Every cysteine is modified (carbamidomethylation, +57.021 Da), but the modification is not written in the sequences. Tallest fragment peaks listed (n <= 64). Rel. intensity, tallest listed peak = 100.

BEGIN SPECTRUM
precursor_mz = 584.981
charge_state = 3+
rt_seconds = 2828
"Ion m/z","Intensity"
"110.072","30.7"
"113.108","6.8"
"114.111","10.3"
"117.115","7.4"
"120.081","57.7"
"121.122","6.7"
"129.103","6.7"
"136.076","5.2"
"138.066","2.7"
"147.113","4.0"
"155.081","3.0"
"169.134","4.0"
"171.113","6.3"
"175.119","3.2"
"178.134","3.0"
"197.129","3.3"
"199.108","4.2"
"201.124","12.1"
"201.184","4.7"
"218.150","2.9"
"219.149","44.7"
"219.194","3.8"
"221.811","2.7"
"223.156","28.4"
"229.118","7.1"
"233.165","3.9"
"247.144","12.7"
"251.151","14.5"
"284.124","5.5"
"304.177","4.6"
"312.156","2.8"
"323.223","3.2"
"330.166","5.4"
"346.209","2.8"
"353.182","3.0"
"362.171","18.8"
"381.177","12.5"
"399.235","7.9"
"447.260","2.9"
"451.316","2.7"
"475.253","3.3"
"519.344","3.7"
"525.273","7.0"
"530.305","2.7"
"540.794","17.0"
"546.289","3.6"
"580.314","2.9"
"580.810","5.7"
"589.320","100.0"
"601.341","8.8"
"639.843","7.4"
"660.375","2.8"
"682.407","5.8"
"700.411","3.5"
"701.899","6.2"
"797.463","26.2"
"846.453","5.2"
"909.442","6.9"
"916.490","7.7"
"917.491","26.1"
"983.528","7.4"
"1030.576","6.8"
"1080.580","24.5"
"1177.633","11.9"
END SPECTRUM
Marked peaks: 589.320: y11++, 120.081: F immonium, 219.149: a2, 797.463: y7, 1080.580: y10, 362.171: b3, 540.794: y10++, 247.144: b2, 381.177: internal-PPGE, 201.124: internal-DI-CO, 1177.633: y11, 601.341: y5, 399.235: y7++, 639.843: y12++, 983.528: y9, 229.118: internal-DI, 129.103: y1-H2O, 171.113: internal-TP-CO, 580.810: y11-NH3++, 284.124: internal-PGE, 330.166: internal-DIT, 199.108: internal-TP, 169.134: internal-PV-CO, 147.113: y1, 700.411: y6, 475.253: b4, 197.129: internal-PV, 155.081: internal-PG, 353.182: internal-TPPG, 580.314: y11-H2O++, 447.260: a4, 312.156: internal-DIT-H2O
Top hit: FVDITPPGEPVNSRPK - 99%
Modifications: none
Calculated monoisotopic mass: 1751.9206 Da
Matched intensity: 65%
Species: Homo sapiens
Precursor neutral mass: 1751.921 Da
Stretches of unproven order: F1-V2, G8-E9, N12-P15

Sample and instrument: Derived from Homo sapiens. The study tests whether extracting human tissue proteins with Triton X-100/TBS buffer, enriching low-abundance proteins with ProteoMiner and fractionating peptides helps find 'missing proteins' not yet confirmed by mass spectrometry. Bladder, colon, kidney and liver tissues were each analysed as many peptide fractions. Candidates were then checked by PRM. Sample details: material: kidney tissue; method: LC-MS/MS, Q Exactive HF. Fragmentation technique: HCD.